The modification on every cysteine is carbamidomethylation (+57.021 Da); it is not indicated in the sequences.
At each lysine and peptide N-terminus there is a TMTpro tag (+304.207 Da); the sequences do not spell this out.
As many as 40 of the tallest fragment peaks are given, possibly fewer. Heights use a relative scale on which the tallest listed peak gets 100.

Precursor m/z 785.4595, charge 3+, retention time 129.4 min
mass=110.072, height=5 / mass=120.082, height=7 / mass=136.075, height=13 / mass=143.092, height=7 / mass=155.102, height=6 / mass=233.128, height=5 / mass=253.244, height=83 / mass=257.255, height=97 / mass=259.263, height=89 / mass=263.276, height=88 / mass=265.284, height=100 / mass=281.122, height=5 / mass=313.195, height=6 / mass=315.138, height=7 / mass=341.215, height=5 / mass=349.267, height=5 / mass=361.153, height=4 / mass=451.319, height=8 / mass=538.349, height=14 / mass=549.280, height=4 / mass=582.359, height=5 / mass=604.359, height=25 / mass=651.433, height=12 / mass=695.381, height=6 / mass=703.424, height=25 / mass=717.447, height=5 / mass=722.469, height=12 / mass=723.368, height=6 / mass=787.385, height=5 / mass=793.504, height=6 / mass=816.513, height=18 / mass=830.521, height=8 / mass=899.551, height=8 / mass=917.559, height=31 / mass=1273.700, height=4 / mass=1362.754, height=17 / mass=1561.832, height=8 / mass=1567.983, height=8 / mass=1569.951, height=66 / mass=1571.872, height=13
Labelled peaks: b6 at 917.559; b4 at 703.424; b3 at 604.359; b5 at 816.513; b10 at 1362.754; y2 at 538.349; imm(Y) at 136.075; y4 at 722.469; y3 at 651.433; b6-H2O at 899.551; b12 at 1561.832; y1 at 451.319; y5 at 793.504; b9-H2O at 1273.700
Peptide call: DIAVLTPYNAQAAAISK
Reliability: confident, 99%
Modifications: only the fixed ones
Theoretical neutral mass: 2353.3502 Da
Precursor error: +2.7 ppm
Cleavages seen: 10 of 16
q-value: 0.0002
Measured neutral mass: 2353.357 Da

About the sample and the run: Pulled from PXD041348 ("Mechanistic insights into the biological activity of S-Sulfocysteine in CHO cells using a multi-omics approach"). Taxonomy: Cricetulus griseus. The sample: run type: fraction series; strain: CHO-K1 GS; material: cells; extract: tryptic peptides, high pH reversed-phase fraction; fraction: fraction 3. The protease used was trypsin. Instrument of acquisition: timsTOF Pro.